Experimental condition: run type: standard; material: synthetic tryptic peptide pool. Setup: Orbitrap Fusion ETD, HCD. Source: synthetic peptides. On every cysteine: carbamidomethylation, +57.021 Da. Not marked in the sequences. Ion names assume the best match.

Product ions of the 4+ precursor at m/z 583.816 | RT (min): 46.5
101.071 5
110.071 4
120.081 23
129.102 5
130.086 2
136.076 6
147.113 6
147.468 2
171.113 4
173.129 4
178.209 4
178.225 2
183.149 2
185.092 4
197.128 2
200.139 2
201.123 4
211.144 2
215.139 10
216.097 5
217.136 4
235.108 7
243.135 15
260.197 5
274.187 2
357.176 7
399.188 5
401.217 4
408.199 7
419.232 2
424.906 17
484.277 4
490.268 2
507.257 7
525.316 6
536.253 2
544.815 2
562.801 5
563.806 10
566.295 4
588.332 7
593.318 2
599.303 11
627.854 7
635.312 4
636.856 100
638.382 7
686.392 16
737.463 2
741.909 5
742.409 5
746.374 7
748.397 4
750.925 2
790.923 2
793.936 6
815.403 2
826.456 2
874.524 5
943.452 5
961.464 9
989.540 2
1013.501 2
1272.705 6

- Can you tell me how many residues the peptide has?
  Number of residues: 21.

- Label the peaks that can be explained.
  - immonium Q, 101.07
- immonium H, 110.07
- immonium F, 120.08
- y1-H2O, 129.10
- y1-NH3, 130.09
- y1, 147.11
- LG internal, 171.11
- PS internal, 185.09
- VP internal, 197.13
- a2, 215.14
- SQ internal, 216.10
- FS internal, 235.11
- b2, 243.14
- y2, 260.20
- LGAD internal, 357.18
- PSVD internal, 399.19
- y11+++, 424.91
- b5, 484.28
- y4, 525.32
- PSVDH internal, 536.25
- y9++, 544.82
- y10++, 588.33
- b6, 599.30
- y11-H2O++, 627.85
- PSVDHV internal, 635.31
- y11++, 636.86
- y12++, 686.39
- y6, 737.46
- y13-NH3++, 741.91
- y13-NH3++ isotope, 742.41
- b7, 746.37
- y14++, 793.94
- b8-H2O, 815.40
- y7, 874.52
- b9-H2O, 943.45
- b9, 961.46
- y11, 1272.71

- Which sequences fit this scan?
  LELGADFSQVPSVDHVLHQLK
How sure: almost certain

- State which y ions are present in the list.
  y1, y2, y4, y6, y7, y9, y10, y11, y12 and y14.

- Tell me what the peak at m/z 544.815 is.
  m/z 544.815: y9++, the last 9 residues (VDHVLHQLK), charge 2+.